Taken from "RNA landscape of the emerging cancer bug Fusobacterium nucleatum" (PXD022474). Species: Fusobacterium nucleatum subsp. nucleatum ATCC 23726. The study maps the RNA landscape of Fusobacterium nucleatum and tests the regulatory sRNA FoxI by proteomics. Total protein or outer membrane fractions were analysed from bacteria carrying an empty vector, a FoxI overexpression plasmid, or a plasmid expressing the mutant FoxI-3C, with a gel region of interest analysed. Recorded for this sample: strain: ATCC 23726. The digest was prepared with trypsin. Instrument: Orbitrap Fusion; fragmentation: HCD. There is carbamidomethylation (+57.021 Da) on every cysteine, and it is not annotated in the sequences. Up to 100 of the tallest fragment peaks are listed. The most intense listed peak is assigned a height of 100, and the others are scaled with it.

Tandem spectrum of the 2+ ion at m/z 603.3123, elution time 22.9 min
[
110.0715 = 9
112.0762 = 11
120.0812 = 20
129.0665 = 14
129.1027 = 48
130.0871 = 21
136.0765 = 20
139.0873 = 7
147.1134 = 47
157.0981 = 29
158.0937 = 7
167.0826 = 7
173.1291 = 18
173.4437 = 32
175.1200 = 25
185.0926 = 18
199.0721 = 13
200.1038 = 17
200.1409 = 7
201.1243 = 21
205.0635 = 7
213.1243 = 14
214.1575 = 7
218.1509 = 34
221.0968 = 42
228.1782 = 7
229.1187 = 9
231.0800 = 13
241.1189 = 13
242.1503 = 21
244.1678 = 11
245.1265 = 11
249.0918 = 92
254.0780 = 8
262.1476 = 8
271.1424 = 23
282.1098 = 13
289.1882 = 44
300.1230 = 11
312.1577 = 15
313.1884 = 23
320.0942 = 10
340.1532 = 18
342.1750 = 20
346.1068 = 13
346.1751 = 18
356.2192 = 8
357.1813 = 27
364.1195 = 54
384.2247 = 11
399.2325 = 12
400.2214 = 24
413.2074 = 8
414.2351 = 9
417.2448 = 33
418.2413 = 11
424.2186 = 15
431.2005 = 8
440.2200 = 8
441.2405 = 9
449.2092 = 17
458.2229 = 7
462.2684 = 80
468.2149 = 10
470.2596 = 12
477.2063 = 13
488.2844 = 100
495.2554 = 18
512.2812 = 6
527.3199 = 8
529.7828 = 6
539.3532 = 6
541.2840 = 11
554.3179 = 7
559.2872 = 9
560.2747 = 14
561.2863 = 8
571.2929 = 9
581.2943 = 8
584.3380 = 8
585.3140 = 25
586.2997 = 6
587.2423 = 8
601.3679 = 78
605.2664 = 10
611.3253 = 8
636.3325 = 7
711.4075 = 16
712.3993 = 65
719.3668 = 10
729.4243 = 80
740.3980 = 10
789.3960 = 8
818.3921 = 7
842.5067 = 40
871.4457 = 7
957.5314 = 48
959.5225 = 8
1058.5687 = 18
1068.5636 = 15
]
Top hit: M(+15.99)TDIQIAQAAK
Match probability: 99%
Modifications: oxidation on M1; Elemental formula: C50H88N14O18S; Backbone bonds with an ion: 10 of 10; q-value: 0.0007; Protein match: Formate--tetrahydrofolate ligase (fhs, Q8RHF4); Organism: Fusobacterium nucleatum; Stretches of unproven order: none
Assignments:
129.1027  y1-18
130.0871  y1-17
147.1134  y1
185.0926  b2-64
200.1038  internal-AQ
200.1409  y2-18
201.1243  y2-17
214.1575  internal-IQ-28
218.1509  y2
221.0968  a2
229.1187  internal-DI
231.0800  b2-18
242.1503  internal-IQ
249.0918  b2
271.1424  internal-AQA
289.1882  y3
313.1884  internal-QIA
346.1068  b3-18
357.1813  internal-DIQ
364.1195  b3
384.2247  internal-IAQA
400.2214  y4-17
413.2074  b4-64
417.2448  y4
449.2092  a4
458.2229  internal-TDIQ
470.2596  y9-18(2+)
477.2063  b4
488.2844  y5
584.3380  y6-17
587.2423  b5-18
601.3679  y6
605.2664  b5
712.3993  y7-17
729.4243  y7
789.3960  b7
842.5067  y8
957.5314  y9
1058.5687  y10